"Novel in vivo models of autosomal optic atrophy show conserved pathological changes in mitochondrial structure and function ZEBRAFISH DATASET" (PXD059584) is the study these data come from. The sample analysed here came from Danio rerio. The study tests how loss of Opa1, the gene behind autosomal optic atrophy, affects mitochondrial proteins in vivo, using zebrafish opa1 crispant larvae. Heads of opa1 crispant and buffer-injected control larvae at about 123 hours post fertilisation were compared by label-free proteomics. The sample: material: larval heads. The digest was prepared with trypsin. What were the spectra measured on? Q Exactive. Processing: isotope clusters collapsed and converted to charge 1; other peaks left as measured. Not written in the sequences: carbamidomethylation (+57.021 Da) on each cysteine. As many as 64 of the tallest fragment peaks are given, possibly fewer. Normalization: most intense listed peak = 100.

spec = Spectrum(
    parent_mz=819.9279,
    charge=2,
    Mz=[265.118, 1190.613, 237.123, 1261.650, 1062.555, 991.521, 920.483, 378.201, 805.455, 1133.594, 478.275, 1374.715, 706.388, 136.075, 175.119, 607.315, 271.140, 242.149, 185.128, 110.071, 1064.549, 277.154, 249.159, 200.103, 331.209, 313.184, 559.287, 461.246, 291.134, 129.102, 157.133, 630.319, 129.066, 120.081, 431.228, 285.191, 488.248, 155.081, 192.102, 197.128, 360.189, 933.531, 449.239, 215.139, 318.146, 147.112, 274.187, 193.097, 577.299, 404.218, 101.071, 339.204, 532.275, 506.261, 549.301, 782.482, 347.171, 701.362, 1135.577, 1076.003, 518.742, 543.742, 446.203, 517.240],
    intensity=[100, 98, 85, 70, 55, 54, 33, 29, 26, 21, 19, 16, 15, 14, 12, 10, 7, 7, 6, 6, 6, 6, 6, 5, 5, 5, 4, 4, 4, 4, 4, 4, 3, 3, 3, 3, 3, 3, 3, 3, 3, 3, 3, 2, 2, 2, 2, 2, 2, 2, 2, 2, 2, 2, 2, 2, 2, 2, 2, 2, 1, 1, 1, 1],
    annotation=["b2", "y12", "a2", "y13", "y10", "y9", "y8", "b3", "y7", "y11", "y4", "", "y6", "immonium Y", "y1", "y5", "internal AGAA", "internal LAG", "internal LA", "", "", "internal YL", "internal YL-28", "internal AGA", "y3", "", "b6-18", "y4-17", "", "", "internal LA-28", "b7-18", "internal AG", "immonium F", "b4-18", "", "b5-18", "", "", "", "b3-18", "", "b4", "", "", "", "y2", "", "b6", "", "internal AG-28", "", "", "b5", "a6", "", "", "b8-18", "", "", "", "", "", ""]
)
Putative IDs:
1. TYLAGAAADVVEFGVR [99%]
Modified residues: none
Molecular formula: C74H115N19O23
Theoretical neutral mass: 1637.8413 Da
Error: -0.0 ppm
Explained intensity: 90%
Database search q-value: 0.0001
Source protein: Vitellogenin 6 precursor (vtg6, A0A8M1NG90)
Position in protein: 679-694